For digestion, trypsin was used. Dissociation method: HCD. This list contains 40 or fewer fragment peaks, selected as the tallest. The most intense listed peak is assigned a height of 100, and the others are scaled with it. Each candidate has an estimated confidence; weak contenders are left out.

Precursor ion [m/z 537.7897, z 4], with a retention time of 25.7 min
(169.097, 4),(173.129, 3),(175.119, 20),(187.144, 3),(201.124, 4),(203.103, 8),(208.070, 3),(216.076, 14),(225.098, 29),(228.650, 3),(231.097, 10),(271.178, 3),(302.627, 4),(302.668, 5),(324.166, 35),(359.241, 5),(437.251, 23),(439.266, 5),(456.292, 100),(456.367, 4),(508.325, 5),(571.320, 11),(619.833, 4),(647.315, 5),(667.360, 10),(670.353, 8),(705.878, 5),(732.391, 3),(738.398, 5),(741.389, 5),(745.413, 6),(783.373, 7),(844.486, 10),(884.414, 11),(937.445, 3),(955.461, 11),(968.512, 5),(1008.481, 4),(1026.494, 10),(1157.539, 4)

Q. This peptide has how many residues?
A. It contains 20 residues.

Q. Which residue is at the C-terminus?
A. Arginine, symbol R.

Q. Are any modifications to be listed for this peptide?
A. No.

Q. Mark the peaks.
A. 175.119 [y1] | 359.241 [y3] | 456.292 [y4] | 228.650 [y4^2] | 571.320 [y5] | 968.512 [y9] | 619.833 [y11^2] | 670.353 [y12^2] | 705.878 [y13^2] | 741.389 [y14^2] | 225.098 [b2] | 324.166 [b3] | 437.251 [b4] | 667.360 [b6] | 738.398 [b7] | 271.178 [y2-NH3] | 439.266 [y4-NH3] | 732.391 [y14-H2O^2] | 169.097 [int. PA]

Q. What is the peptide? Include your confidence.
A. SHVIVMAATNRPNSVDPALR
Conf.: 99%